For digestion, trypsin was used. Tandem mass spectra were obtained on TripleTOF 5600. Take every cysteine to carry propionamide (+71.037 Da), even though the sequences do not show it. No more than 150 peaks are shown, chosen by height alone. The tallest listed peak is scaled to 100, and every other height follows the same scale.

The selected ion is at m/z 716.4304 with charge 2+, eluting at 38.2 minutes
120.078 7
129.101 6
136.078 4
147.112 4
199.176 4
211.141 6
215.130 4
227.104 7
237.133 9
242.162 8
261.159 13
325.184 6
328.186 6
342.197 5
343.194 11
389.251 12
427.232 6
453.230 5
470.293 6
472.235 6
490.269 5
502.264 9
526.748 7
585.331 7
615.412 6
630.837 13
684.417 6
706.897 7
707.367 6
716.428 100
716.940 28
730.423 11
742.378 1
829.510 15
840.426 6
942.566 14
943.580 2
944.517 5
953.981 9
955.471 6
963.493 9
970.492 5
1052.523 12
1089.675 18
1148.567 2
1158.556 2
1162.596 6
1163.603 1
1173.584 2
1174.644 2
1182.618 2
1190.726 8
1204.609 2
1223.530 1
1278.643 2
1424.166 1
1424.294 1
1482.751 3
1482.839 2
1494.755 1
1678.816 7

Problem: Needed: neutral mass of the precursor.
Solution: 1430.846 Da, calculated as (m/z − 1.00728) × 2.

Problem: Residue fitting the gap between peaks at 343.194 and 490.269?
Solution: The two peaks differ by 147.075; this matches phenylalanine (F), residue mass 147.068.

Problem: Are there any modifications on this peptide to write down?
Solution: None.

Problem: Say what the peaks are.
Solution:
120.078,immonium F
129.101,y1-H2O
147.112,y1
261.159,y2
325.184,b4-H2O
328.186,internal LVD
343.194,b4
389.251,y3
490.269,b5
585.331,b6-H2O
615.412,y5
684.417,b7-H2O
716.428,p²⁺
829.510,y7
1089.675,y9
1190.726,y10

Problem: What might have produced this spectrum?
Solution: AGLTFLVDLIKNK
How sure: 0.99

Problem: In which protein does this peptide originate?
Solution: Maltose/maltodextrin-binding periplasmic protein (malE, P0AEX9, Escherichia coli), residues 216 to 228.

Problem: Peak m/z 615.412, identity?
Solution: The ion y5 gives the peak at m/z 615.412; it corresponds to the last 5 residues (LIKNK), charge 1+.

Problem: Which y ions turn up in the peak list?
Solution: y1, y2, y3, y5, y7, y9 and y10.

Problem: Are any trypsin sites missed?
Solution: n = 1; after K11.